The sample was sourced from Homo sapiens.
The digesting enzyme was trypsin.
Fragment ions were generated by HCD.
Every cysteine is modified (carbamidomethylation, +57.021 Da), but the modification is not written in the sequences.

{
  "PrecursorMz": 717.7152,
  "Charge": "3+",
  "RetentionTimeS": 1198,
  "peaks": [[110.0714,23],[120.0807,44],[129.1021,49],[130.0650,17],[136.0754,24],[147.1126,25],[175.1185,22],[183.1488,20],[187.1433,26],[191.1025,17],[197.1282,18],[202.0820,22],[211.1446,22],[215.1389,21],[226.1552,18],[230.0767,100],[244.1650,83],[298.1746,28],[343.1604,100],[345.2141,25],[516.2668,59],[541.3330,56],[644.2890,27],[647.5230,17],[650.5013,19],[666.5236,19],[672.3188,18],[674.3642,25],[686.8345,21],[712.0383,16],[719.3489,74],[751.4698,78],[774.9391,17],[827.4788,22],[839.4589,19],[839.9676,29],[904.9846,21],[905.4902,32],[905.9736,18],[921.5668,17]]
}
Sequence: NDLMEYAKQHGIPIPVTPK
Est. probability: 99%
PTMs: none
Chemical formula: C97H155N25O28S
Calculated monoisotopic mass: 2150.1194 Da
Mass error: +2.0 ppm
Share of listed intensity explained: 66%
Cleavages seen: 11 of 18
From protein: Argininosuccinate synthase (ASS1, P00966)
Species: Homo sapiens
Neutral mass: 2150.124 Da
Order not fixed by the main ion series: N1-D2, Y6-H10, P13-I14, P15-V16
Peaks accounted for: b3 = 343.16, b2 = 230.08, y2 = 244.17, y7 = 751.47, y5 = 541.33, y1-H2O = 129.10, y16++ iso1 = 905.49, y15++ iso1 = 839.97, internal PVT = 298.17, b11++ = 644.29, y3 = 345.21, y1 = 147.11, Imm-Y = 136.08, Imm-H = 110.07, a2 = 202.08, internal IP = 211.14, y16++ = 904.98, internal IP-CO = 183.15, y15++ = 839.46, y2-H2O = 226.16, internal PV = 197.13, y14++ = 774.94, y9 = 921.57, prec-NH3+++ = 712.04